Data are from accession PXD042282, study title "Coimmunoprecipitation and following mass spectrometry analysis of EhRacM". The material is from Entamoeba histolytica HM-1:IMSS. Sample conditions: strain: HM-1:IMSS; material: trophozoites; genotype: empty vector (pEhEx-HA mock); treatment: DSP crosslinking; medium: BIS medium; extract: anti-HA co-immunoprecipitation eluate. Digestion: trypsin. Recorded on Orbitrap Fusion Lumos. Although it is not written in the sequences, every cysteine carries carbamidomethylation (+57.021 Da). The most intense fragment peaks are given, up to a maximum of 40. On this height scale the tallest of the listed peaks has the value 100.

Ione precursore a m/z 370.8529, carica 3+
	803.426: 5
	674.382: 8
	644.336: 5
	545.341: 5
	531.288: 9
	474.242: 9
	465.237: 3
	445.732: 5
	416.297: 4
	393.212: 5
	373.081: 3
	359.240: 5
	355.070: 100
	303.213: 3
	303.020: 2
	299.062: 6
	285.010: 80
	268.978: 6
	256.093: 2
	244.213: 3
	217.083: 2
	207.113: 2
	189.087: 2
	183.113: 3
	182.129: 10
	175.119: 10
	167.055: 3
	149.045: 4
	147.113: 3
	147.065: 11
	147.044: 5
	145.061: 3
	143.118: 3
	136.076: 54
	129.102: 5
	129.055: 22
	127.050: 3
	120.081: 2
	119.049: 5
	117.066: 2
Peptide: YGSEEELKR (confidence 99%)
Formula: C47H75N13O18; Error: +1.4 ppm; Matched intensity: 26%; Protein match: arginine--tRNA ligase (EHI_127020, C4LWX7); Position in protein: 180-188; Species: Entamoeba histolytica; Stretches of unproven order: none
Interpreted peaks: {"imm(Y)": 136.076, "y1": 175.119, "y2": 303.213, "y6-H2O^2+": 393.212, "y3": 416.297, "y7^2+": 445.732, "y8-H2O^2+": 465.237, "y8^2+": 474.242, "y4": 545.341, "y5": 674.382, "y6": 803.426}